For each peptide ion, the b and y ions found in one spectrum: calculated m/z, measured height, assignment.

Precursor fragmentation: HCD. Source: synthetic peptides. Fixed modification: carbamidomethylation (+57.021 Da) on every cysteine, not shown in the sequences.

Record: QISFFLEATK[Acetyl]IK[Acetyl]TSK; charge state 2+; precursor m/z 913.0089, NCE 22
147.1128	7	y1
234.1448	26	y2
242.1499	47	b2
329.1819	16	b3
335.1925	57	y3
476.2504	13	b4
505.2980	64	y4
618.3821	49	y5
623.3188	27	b5
675.3874	5	y11²⁺
736.4028	23	b6
748.9216	5	y12²⁺
788.4876	37	y6
792.4376	8	y13²⁺
848.9796	2	y14²⁺
865.4454	20	b7
889.5353	68	y7
936.4825	14	b8
960.5724	80	y8
1037.5303	9	b9
1089.6150	100	y9
1202.6991	77	y10
1207.6357	10	b10
1320.7198	12	b11
1349.7675	46	y11
1490.8253	13	b12
1496.8359	15	y12
1583.8679	49	y13
1591.8730	6	b13

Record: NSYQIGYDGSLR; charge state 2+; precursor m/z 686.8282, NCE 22
175.1190	2	y1
202.0822	14	b2
288.2030	2	y2
365.1456	22	b3
375.2350	1	y3
432.2565	7	y4
493.2041	29	b4
504.7591	3	y9²⁺
547.2834	12	y5
586.2908	18	y10²⁺
606.2882	25	b5
629.8068	3	y11²⁺
663.3097	4	b6
710.3468	12	y6
767.3682	100	y7
826.3730	3	b7
880.4523	53	y8
1008.5109	33	y9
1171.5742	11	y10

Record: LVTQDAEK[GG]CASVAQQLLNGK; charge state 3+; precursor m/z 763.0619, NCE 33
147.1128	16	y1
204.1343	39	y2
213.1598	77	b2
314.2074	13	b3
318.1772	78	y3
431.2613	58	y4
500.2589	4	b8²⁺
544.3453	45	y5
557.2930	10	b5
628.3301	7	b6
672.4039	37	y6
757.3727	12	b7
765.9065	7	y13²⁺
800.4625	34	y7
871.4996	100	y8
923.4598	7	y16²⁺
970.5680	27	y9
1038.0129	5	y18²⁺
1057.6000	41	y10
1128.6372	25	y11
1288.6678	22	y12
1530.8057	5	y13

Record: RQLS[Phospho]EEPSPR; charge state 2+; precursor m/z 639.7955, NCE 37
175.1190	29	y1
272.1717	13	y2
285.1670	8	b2
398.2510	8	b3
456.2565	100	y4
585.2991	14	y5
714.3417	8	y6

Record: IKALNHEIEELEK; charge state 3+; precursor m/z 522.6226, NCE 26
147.1128	19	y1
276.1554	5	y2
339.2083	39	b6²⁺
380.7080	2	y6²⁺
389.2395	9	y3
403.7296	50	b7²⁺
445.2293	2	y7²⁺
460.2716	13	b8²⁺
513.7587	21	y8²⁺
518.2820	10	y4
524.7929	13	b9²⁺
540.3504	8	b5
589.3142	37	b10²⁺
645.8563	16	b11²⁺
647.3246	29	y5
677.4093	12	b6
710.3776	13	b12²⁺
726.8883	100	y12²⁺
760.4087	38	y6
806.4519	5	b7
889.4513	32	y7
919.5359	2	b8
1026.5103	2	y8
1048.5786	2	b9
1177.6212	5	b10

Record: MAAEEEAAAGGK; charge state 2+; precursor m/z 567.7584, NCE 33
147.1128	11	y1
203.0849	100	b2
204.1343	7	y2
261.1557	35	y3
274.1220	50	b3
332.1928	37	y4
403.1646	8	b4
403.2299	28	y5
466.7196	3	y10²⁺
474.2671	34	y6
502.2382	2	y11²⁺
532.2072	2	b5
603.3097	33	y7
732.3522	65	y8
861.3948	46	y9
932.4319	91	y10
1003.4691	39	y11

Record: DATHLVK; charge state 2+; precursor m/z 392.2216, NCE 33
147.1128	100	y1
187.0713	23	b2
246.1812	25	y2
248.6657	15	y4²⁺
299.1896	19	y5²⁺
334.7081	14	y6²⁺
359.2653	30	y3
425.1779	45	b4
496.3242	29	y4
538.2620	30	b5
597.3719	32	y5
637.3304	7	b6
668.4090	6	y6

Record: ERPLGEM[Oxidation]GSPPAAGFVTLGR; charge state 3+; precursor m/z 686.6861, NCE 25
286.1510	3	b2
345.2245	1	y3
415.1973	2	b7²⁺
443.7080	3	b8²⁺
446.2722	5	y4
487.2240	10	b9²⁺
494.7823	4	y10²⁺
496.2878	2	b4
535.7504	4	b10²⁺
543.3087	100	y11²⁺
545.3406	7	y5
584.2768	2	b11²⁺
619.7953	4	b12²⁺
655.3139	4	b13²⁺
682.3519	3	b6
683.8246	3	b14²⁺
692.4090	4	y6
749.4304	13	y7
757.3588	2	b15²⁺
820.4676	8	y8
829.3873	1	b7
886.4088	2	b8
886.9536	2	y18²⁺
891.5047	4	y9
973.4407	34	b9
988.5574	19	y10
1085.6102	19	y11

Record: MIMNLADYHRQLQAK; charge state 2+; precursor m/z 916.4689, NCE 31
245.1318	62	b2
346.2085	25	y3
490.2152	25	b4
603.2993	25	b5
615.3229	12	y10²⁺
687.3263	25	b11²⁺
728.8864	25	y12²⁺
743.4523	38	y6
743.8683	25	b12²⁺
794.4067	100	y13²⁺
807.8976	100	b13²⁺
843.4161	38	b14²⁺
850.9487	12	y14²⁺
880.5112	38	y7
1043.5745	62	y8
1158.6014	62	y9
1229.6385	88	y10
1342.7227	25	y11
1456.7655	25	y12
1486.7294	12	b12
1587.8060	25	y13